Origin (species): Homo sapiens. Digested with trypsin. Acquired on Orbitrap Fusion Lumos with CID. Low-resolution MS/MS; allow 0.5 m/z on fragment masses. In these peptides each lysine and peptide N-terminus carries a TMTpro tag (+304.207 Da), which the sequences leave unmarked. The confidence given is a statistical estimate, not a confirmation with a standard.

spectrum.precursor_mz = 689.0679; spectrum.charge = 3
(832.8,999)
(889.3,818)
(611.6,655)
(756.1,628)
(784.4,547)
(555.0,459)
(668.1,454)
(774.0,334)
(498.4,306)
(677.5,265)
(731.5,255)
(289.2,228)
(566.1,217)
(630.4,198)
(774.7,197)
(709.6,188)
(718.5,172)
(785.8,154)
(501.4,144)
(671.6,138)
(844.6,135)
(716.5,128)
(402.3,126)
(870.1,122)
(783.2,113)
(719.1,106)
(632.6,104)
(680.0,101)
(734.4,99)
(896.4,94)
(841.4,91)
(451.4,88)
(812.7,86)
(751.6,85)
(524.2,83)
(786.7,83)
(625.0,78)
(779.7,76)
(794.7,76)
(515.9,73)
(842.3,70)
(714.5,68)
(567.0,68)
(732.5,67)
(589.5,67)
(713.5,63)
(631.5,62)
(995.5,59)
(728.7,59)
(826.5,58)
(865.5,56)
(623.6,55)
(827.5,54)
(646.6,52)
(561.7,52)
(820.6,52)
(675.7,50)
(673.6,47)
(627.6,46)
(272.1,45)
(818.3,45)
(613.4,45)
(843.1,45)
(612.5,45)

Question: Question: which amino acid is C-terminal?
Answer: R (arginine).

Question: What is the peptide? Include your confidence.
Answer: YEDALVLLLTEVLNR
Confidence in the match: almost certain
Other candidates: none in contention

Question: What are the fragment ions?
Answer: 289.2 [y2]; 402.3 [y3]; 498.4 [b6 2+]; 501.4 [y4]; 555.0 [b7 2+]; 611.6 [b8 2+]; 613.4 [y5-NH3]; 630.4 [y5]; 631.5 [y5 M+1]; 668.1 [b9 2+]; 677.5 [y12 2+]; 709.6 [b10-H2O 2+]; 713.5 [y6-H2O]; 714.5 [y6-NH3]; 718.5 [b10 2+]; 731.5 [y6]; 732.5 [y6 M+1]; 774.0 [b11-H2O 2+]; 783.2 [b11 2+]; 826.5 [y7-H2O]; 832.8 [b12 2+]; 844.6 [y7]; 889.3 [b13 2+]; 995.5 [b6]

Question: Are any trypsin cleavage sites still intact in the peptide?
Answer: Missed cleavages: none.